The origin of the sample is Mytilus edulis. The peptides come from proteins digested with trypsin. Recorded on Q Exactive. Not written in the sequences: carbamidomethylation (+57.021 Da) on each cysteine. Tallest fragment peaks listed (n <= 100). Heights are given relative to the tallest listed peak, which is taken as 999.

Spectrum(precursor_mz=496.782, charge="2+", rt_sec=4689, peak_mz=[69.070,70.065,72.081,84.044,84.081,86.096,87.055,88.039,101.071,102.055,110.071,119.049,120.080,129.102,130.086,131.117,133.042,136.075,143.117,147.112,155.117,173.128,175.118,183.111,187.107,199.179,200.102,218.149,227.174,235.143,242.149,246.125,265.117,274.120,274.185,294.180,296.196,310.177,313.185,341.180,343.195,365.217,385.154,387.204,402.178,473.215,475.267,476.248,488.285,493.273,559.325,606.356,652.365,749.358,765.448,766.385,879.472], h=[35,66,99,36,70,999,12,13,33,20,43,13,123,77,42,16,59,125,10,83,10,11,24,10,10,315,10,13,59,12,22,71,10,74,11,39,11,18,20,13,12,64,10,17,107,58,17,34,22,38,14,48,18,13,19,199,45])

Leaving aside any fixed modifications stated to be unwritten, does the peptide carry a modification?
None to report.

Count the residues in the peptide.
8 residues.

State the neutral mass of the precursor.
In daltons, 991.549, from (m/z − 1.00728) × 2.

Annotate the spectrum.
147.112 → y1
294.180 → y2
365.217 → y3
493.273 → y4
606.356 → y5
766.385 → y6
879.472 → y7
227.174 → b2
387.204 → b3
129.102 → y1-H2O
130.086 → y1-NH3
475.267 → y4-H2O
476.248 → y4-NH3
749.358 → y6-NH3
199.179 → a2
200.102 → int. QA
242.149 → int. LQ
246.125 → int. IC-CO
274.120 → int. IC
313.185 → int. LQA
402.178 → int. CLQ
473.215 → int. CLQA
84.044 → imm(Q-NH3)
84.081 → imm(K-NH3)
86.096 → imm(L/I)
101.071 → imm(Q)
120.080 → imm(F)
133.042 → imm(C(cam))

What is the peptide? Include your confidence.
IICLQAFK (high, 99%)

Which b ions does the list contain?
b2 and b3.

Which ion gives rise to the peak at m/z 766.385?
Ion y6 is the peak at m/z 766.385: the last 6 residues (CLQAFK), charge 1+.

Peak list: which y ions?
y1, y2, y3, y4, y5, y6 and y7.

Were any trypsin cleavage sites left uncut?
Missed cleavages: none.